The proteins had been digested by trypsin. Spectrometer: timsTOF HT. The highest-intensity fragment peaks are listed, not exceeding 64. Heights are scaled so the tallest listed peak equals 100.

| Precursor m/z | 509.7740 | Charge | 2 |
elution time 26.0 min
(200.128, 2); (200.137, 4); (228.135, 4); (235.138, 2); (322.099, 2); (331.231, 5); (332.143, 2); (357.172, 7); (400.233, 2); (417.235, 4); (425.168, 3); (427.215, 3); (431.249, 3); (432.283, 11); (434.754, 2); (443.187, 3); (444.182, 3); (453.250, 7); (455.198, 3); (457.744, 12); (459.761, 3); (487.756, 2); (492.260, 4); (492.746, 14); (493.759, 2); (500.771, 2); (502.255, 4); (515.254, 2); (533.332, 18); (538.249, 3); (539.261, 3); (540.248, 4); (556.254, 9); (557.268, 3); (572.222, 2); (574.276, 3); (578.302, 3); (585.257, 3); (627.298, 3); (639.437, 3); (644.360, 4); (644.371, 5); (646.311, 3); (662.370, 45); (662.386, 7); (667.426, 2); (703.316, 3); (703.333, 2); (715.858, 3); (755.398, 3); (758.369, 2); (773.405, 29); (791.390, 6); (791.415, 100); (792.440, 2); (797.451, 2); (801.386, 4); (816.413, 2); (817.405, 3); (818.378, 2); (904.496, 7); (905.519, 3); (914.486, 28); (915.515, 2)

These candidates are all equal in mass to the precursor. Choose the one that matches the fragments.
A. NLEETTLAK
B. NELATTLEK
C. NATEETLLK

The answer is A, NLEETTLAK. b and y ions with a match: 9 for A, 3 for B and 2 for C.

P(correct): 0.99
Peak assignments:
  331.231 y3
  432.283 y4
  533.332 y5
  662.370 y6
  791.415 y7
  904.496 y8
  228.135 b2
  357.172 b3
  801.386 b7
  644.360 y6-H2O
  773.405 y7-H2O
  200.137 a2
  500.771 parent-H2O(2+)
  332.143 int ETT